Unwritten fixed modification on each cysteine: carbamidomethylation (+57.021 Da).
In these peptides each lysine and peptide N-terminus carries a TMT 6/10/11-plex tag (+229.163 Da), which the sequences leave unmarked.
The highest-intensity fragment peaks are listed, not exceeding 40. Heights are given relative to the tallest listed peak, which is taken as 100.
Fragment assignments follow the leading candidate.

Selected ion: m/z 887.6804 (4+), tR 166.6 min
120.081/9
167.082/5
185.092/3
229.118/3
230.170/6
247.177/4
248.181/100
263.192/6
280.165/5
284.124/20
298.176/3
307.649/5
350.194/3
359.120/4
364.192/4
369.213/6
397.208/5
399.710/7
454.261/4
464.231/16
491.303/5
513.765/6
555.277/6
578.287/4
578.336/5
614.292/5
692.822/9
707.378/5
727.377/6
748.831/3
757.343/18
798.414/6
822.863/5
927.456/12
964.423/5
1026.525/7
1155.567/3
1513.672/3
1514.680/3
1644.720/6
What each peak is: 284.124 = PAD internal, 757.343 = b11^2, 464.231 = b6^2, 927.456 = b6, 692.822 = b10^2, 120.081 = imm F, 1026.525 = b7, 399.710 = b5^2, 369.213 = PSLA internal, 798.414 = b5, 1644.720 = b12, 513.765 = b7^2, 230.170 = intact tag, 555.277 = PSLAAD internal, 727.377 = b4, 307.649 = b3^2, 397.208 = PADL internal, 578.336 = y3, 964.423 = b15^2, 614.292 = b3, 822.863 = b12^2, 491.303 = y2, 167.082 = PS-H2O internal, 707.378 = y4, 280.165 = LPS-H2O internal, 364.192 = b4^2, 578.287 = b8^2, 454.261 = b2, 359.120 = END internal, 298.176 = LPS internal, 1514.680 = b11 M+1, 1155.567 = b8, 748.831 = b11-NH3^2, 1513.672 = b11, 185.092 = PS internal, 229.118 = EV internal
Peptide: SHCIAEVENDEMPADLPSLAADFVESKD (prob. 0.99)
Modified residues: only the fixed ones
Monoisotopic mass: 3546.6900 Da
Explained intensity: 67%
Cleavages seen: 14 of 27
Protein match: Albumin (ALB, P02768)
Protein's organism: Homo sapiens
Precursor neutral mass: 3546.692 Da

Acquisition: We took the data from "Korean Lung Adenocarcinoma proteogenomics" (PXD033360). Taxon: Homo sapiens. Experimental condition: material: lung tissue; clinical group: never-smoker lung adenocarcinoma without EGFR or ALK alteration; extract: tryptic peptides, high-pH reversed-phase fraction, global proteome; fraction: 10. The sample was digested using trypsin. Instrument = Q Exactive; fragmentation = HCD.